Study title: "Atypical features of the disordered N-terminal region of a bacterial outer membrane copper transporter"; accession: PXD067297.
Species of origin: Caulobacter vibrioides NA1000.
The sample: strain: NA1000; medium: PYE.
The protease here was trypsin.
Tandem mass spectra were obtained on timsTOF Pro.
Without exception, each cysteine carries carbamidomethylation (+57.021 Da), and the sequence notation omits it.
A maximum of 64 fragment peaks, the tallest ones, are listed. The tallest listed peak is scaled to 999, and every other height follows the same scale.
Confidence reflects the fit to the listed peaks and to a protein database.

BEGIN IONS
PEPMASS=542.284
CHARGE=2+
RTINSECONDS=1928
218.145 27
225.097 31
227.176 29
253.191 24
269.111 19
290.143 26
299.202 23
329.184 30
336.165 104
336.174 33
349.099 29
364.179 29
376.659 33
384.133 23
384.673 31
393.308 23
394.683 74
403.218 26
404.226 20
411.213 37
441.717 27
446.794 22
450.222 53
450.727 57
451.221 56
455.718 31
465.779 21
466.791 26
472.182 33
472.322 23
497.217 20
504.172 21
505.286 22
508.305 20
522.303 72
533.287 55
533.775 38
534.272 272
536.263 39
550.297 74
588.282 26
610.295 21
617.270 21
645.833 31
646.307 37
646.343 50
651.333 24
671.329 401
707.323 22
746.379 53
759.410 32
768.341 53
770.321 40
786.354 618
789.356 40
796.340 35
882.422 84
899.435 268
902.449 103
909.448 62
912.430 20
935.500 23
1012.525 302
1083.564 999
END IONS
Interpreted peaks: y2 290.143, y4 534.272, y5 671.329, y5^2 336.165, y6 786.354, y7 899.435, y7^2 450.222, y8 1012.525, b5 550.297, b8 909.448, y6-H2O 768.341, y6-H2O^2 384.673, y7-NH3 882.422, a5 522.303, precursor-NH3^2 533.775, precursor 1083.564, LI internal 227.176, DHM internal 384.133, IDHM internal 497.217, y7^2 M+1 450.727
Hits: {"ALIDHMLDR": "high"}
Elemental formula: C46H78N14O14S; Monoisotopic mass: 1082.5543 Da; Bond coverage: 7 of 8; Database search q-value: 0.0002; Protein match: N-acetylmuramate alpha-1-phosphate uridylyltransferase (murU, Q9A2M1); Position in protein: 37-45; Organism: Caulobacter vibrioides; Order not shown by the fragments: M6-L7